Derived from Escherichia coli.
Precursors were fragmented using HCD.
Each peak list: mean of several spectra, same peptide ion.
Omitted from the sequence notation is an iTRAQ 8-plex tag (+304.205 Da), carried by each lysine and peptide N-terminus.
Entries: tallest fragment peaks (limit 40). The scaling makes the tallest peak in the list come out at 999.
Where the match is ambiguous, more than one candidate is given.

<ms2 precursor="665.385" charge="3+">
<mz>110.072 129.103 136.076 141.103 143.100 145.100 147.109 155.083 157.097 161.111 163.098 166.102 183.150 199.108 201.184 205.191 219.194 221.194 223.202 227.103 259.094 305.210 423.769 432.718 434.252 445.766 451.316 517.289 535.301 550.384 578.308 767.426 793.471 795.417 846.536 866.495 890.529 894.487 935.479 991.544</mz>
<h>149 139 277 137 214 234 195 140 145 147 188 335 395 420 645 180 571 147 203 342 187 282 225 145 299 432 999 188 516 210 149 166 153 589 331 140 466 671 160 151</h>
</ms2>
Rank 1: ETPYVPIPEGGVK (prob. 99%)
Mods: only the fixed ones | Chemical formula: C78[13C]14H148N20[15N]2O26 | Cleavages seen: 9 of 12 | Protein match: Pyruvate/proton symporter BtsT (btsT, P39396) | Location: 699-711 | Taxon: Escherichia coli | Order not shown by the fragments: P3-Y4, E9-G11
Marked peaks: y1 = 451.316, b5 = 894.487, b4 = 795.417, b2 = 535.301, y6 = 890.529, y6²⁺ = 445.766, int. TP = 199.108, int. PE = 227.103, b1 = 434.252, intact tag = 305.210, Imm-Y = 136.076, y2 = 550.384, b2-H2O = 517.289, a4 = 767.426, y5 = 793.471, b6 = 991.544, int. GV = 157.097, a5 = 866.495, int. GV-CO = 129.103